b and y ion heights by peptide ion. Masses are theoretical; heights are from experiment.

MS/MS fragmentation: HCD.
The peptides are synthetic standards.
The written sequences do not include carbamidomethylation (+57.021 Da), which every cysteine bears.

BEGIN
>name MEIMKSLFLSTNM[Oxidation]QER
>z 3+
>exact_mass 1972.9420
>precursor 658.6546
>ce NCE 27
No.                 m/z                 Relative intensity  annotation
-------------------------------------------------------------------------------
1                   881.378             100                 y7
2                   261.090             77                  b2
3                   693.298             58                  y5
4                   980.494             51                  b8
5                   794.346             46                  y6
6                   857.437             27                  y14++
7                   374.174             22                  b3
8                   994.462             22                  y8
9                   175.119             21                  y1
10                  579.255             21                  y4
11                  432.220             19                  y3
12                  441.193             16                  y7++
13                  397.677             14                  y6++
14                  921.958             14                  y15++
15                  800.895             12                  y13++
16                  304.162             11                  y2
17                  1093.578            11                  b9
18                  347.153             10                  y5++
19                  497.735             10                  y8++
20                  833.426             10                  b7
21                  735.375             9                   y12++
22                  1141.531            9                   y9
23                  490.751             6                   b8++
24                  547.293             6                   b9++
25                  720.342             6                   b6
26                  633.310             5                   b5
27                  505.215             4                   b4
28                  1180.610            4                   b10
29                  290.131             3                   y4++
30                  1341.647            3                   y11
31                  417.217             2                   b7++
32                  627.811             2                   y10++
END

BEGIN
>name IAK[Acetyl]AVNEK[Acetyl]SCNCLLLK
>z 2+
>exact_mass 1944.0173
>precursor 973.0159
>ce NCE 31
No.                 m/z                 Relative intensity  annotation
-------------------------------------------------------------------------------
1                   355.234             100                 b3
2                   1420.692            55                  y11
3                   1007.501            46                  y8
4                   426.271             34                  b4
5                   1177.607            33                  y9
6                   1519.761            26                  y12
7                   1590.798            25                  y13
8                   1306.649            21                  y10
9                   920.469             18                  y7
10                  260.197             16                  y2
11                  373.281             13                  y3
12                  147.113             11                  y1
13                  525.340             11                  b5
14                  646.396             11                  y5
15                  760.439             10                  y6
16                  185.128             8                   b2
17                  486.365             7                   y4
18                  768.425             6                   b7
19                  639.382             2                   b6
20                  589.307             1                   y9++
21                  938.531             1                   b8
END

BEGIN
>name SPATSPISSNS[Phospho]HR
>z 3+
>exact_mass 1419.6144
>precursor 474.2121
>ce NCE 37
No.                 m/z                 Relative intensity  annotation
-------------------------------------------------------------------------------
1                   175.119             100                 y1
2                   185.092             58                  b2
3                   767.283             36                  y6
4                   357.177             34                  b4
5                   312.178             26                  y2
6                   444.209             25                  b5
7                   256.129             22                  b3
8                   489.214             14                  y8++
9                   680.251             11                  y5
END

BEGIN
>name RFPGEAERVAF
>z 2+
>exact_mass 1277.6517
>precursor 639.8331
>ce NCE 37
No.                 m/z                 Relative intensity  annotation
-------------------------------------------------------------------------------
1                   975.489             100                 y9
2                   166.086             48                  y1
3                   472.241             43                  b8++
4                   587.294             32                  b5
5                   787.373             29                  b7
6                   658.331             28                  b6
7                   1122.558            28                  y10
8                   304.177             22                  b2
9                   692.373             22                  y6
10                  878.437             21                  y8
11                  237.123             19                  y2
12                  492.293             18                  y4
13                  458.251             16                  b4
14                  488.248             13                  y9++
15                  521.775             9                   b9++
16                  557.294             7                   b10++
17                  821.415             6                   y7
END

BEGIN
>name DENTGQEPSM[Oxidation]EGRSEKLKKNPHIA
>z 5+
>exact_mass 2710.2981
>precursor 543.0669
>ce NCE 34
No.                 m/z                 Relative intensity  annotation
-------------------------------------------------------------------------------
1                   646.679             100                 y17+++
2                   245.077             23                  b2
3                   614.328             18                  y16+++
4                   460.167             16                  b4
5                   517.189             12                  b5
6                   203.139             11                  y2
7                   359.120             9                   b3
8                   689.693             8                   y18+++
9                   437.251             7                   y4
10                  585.317             6                   y15+++
11                  645.247             6                   b6
12                  340.198             5                   y3
13                  679.389             5                   y6
14                  751.387             5                   y20+++
15                  493.291             4                   y13+++
16                  536.306             4                   y14+++
17                  920.989             4                   y16++
18                  404.245             3                   y7++
19                  460.787             3                   y8++
20                  524.835             3                   y9++
21                  551.294             3                   y5
22                  807.484             3                   y7
23                  877.473             3                   y15++
24                  739.434             2                   y13++
25                  969.515             2                   y17++
26                  803.955             1                   y14++
END

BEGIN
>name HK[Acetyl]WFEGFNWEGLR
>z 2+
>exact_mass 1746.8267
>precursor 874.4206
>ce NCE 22
No.                 m/z                 Relative intensity  annotation
-------------------------------------------------------------------------------
1                   308.172             100                 b2
2                   1440.670            93                  y11
3                   805.891             35                  y12++
4                   1254.590            29                  y10
5                   978.479             25                  y8
6                   494.251             18                  b3
7                   770.362             14                  b5
8                   1107.522            14                  y9
9                   641.319             9                   b4
10                  345.224             8                   y3
11                  774.389             7                   y6
12                  1403.617            7                   b10
13                  1610.775            7                   y12
14                  974.452             5                   b7
15                  175.119             4                   y1
16                  1088.495            4                   b8
17                  921.458             3                   y7
18                  1573.722            3                   b12
19                  474.267             2                   y4
20                  660.346             2                   y5
21                  827.383             1                   b6
END

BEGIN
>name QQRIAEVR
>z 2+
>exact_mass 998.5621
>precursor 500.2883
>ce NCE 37
No.                 m/z                 Relative intensity  annotation
-------------------------------------------------------------------------------
1                   175.119             100                 y1
2                   726.389             98                  b6
3                   274.187             80                  y2
4                   474.267             67                  y4
5                   587.351             46                  y5
6                   403.230             18                  y3
7                   825.458             12                  b7
8                   257.124             10                  b2
9                   372.230             9                   y6++
10                  597.347             9                   b5
11                  299.177             8                   b5++
END

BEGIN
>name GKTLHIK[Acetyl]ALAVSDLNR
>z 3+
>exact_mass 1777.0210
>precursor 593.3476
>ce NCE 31
No.                 m/z                 Relative intensity  annotation
-------------------------------------------------------------------------------
1                   604.305             100                 y5
2                   703.373             76                  y6
3                   774.410             73                  y7
4                   446.274             48                  b8++
5                   538.335             34                  b10++
6                   402.246             27                  y3
7                   502.816             27                  b9++
8                   891.541             26                  b8
9                   1075.662            24                  b10
10                  887.495             21                  y8
11                  958.532             20                  y9
12                  410.756             19                  b7++
13                  517.273             19                  y4
14                  796.960             17                  y14++
15                  537.314             11                  b5
16                  1004.625            10                  b9
17                  186.124             9                   b2
18                  352.190             8                   y6++
19                  689.894             8                   y12++
20                  820.504             8                   b7
21                  1128.637            8                   y10
22                  650.398             6                   b6
23                  175.119             3                   y1
24                  289.162             3                   y2
25                  587.869             3                   b11++
26                  400.255             2                   b4
END

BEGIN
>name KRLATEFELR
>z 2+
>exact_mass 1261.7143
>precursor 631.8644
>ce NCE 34
No.                 m/z                 Relative intensity  annotation
-------------------------------------------------------------------------------
1                   288.203             100                 y2
2                   175.119             89                  y1
3                   975.526             54                  b8
4                   978.525             39                  y8
5                   564.314             21                  y4
6                   865.441             19                  y7
7                   567.817             17                  y9++
8                   699.415             17                  b6
9                   285.203             14                  b2
10                  794.404             11                  y6
11                  488.267             9                   b8++
12                  846.483             8                   b7
13                  1088.610            6                   b9
14                  423.745             3                   b7++
15                  544.809             3                   b9++
16                  693.357             3                   y5
17                  350.211             2                   b6++
18                  398.287             2                   b3
19                  417.246             2                   y3
END

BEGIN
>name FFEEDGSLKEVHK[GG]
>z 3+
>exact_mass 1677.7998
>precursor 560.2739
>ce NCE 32
No.                 m/z                 Relative intensity  annotation
-------------------------------------------------------------------------------
1                   692.839             100                 y11++
2                   766.373             65                  y12++
3                   261.156             54                  y1
4                   398.215             49                  y2
5                   628.318             42                  y10++
6                   506.283             29                  y8++
7                   754.421             29                  y5
8                   563.796             28                  y9++
9                   295.144             23                  b2
10                  497.283             23                  y3
11                  626.326             21                  y4
12                  1126.585            16                  y9
13                  1011.558            13                  y8
14                  867.505             12                  y6
15                  954.537             8                   y7
16                  1255.628            7                   y10
17                  477.772             6                   y7++
18                  424.187             3                   b3
19                  434.256             3                   y6++
20                  377.714             2                   y5++
END

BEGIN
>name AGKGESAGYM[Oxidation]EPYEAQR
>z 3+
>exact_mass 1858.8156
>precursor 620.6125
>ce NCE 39
No.                 m/z                 Relative intensity  annotation
-------------------------------------------------------------------------------
1                   763.373             100                 y6
2                   666.321             31                  y5
3                   374.215             24                  y3
4                   658.315             22                  b8
5                   503.257             21                  y4
6                   175.119             19                  y1
7                   892.416             18                  y7
8                   821.379             17                  b9
9                   382.190             9                   y6++
10                  530.257             7                   b6
11                  443.225             6                   b5
12                  303.178             5                   y2
13                  601.294             4                   b7
14                  257.161             3                   b3
15                  314.182             3                   b4
16                  1039.451            2                   y8
17                  129.066             1                   b2
18                  520.229             1                   y8++
END

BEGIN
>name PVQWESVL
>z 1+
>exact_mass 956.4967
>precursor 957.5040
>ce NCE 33
No.                 m/z                 Relative intensity  annotation
-------------------------------------------------------------------------------
1                   325.187             100                 b3
2                   640.309             26                  b5
3                   511.266             24                  b4
4                   197.128             18                  b2
5                   727.341             18                  b6
6                   826.409             4                   b7
END

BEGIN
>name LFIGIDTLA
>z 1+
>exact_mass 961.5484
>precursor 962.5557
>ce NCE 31
No.                 m/z                 Relative intensity  annotation
-------------------------------------------------------------------------------
1                   261.160             100                 b2
2                   431.265             92                  b4
3                   374.244             24                  b3
4                   760.424             20                  b7
5                   544.349             18                  b5
6                   659.376             7                   b6
7                   702.403             7                   y7
8                   203.139             6                   y2
9                   304.187             3                   y3
10                  419.214             3                   y4
11                  873.508             3                   b8
12                  532.298             2                   y5
END